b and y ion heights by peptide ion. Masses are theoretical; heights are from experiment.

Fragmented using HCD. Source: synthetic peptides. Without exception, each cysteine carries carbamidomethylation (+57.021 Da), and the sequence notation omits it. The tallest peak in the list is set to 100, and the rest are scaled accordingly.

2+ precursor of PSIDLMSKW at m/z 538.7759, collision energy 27
  185.092[35] (b2)
  205.097[95] (y1)
  276.136[2] (y4++)
  298.176[9] (b3)
  333.192[100] (y2)
  413.203[27] (b4)
  420.224[20] (y3)
  446.733[2] (y7++)
  526.287[18] (b5)
  551.265[17] (y4)
  657.328[10] (b6)
  664.349[15] (y5)
  744.360[14] (b7)
  779.376[34] (y6)
  872.455[23] (b8)
  892.460[36] (y7)
  979.492[43] (y8)

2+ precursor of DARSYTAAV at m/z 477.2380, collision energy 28
  118.086[37] (y1)
  187.071[1] (b2)
  189.123[33] (y2)
  260.160[2] (y3)
  343.172[2] (b3)
  347.661[2] (b6++)
  383.180[7] (b7++)
  418.698[3] (b8++)
  593.268[5] (b5)
  694.315[21] (b6)
  765.353[100] (b7)
  836.390[81] (b8)

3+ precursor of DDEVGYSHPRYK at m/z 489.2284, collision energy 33
  147.113[31] (y1)
  231.061[40] (b2)
  310.176[3] (y2)
  350.698[9] (y5++)
  360.104[27] (b3)
  394.214[17] (y6++)
  475.746[11] (y7++)
  504.257[100] (y8++)
  553.791[45] (y9++)
  563.330[51] (y4)
  618.312[17] (y10++)
  675.826[5] (y11++)
  700.389[11] (y5)
  787.421[17] (y6)
  950.484[2] (y7)
  1007.506[6] (y8)

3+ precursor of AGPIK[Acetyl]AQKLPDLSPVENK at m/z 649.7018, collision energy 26
  147.113[4] (y1)
  226.119[11] (b3)
  261.156[7] (y2)
  293.663[3] (y5++)
  339.203[9] (b4)
  390.198[4] (y3)
  418.753[16] (b8++)
  475.295[19] (b9++)
  489.267[3] (y4)
  499.761[64] (y9++)
  509.308[16] (b5)
  556.303[7] (y10++)
  580.345[10] (b6)
  581.335[3] (b11++)
  586.320[28] (y5)
  620.351[9] (y11++)
  673.352[17] (y6)
  684.380[7] (y12++)
  708.404[17] (b7)
  719.899[34] (y13++)
  786.436[14] (y7)
  804.951[39] (y14++)
  836.499[15] (b8)
  861.493[11] (y15++)
  901.463[10] (y8)
  910.020[8] (y16++)
  949.583[27] (b9)
  998.515[100] (y9)
  1111.599[3] (y10)

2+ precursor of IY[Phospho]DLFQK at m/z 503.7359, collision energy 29
  147.113[58] (y1)
  275.171[16] (y2)
  357.121[45] (b2)
  422.240[21] (y3)
  472.148[71] (b3)
  535.324[18] (y4)
  585.232[42] (b4)
  650.351[79] (y5)
  732.300[10] (b5)
  860.359[1] (b6)
  893.380[100] (y6)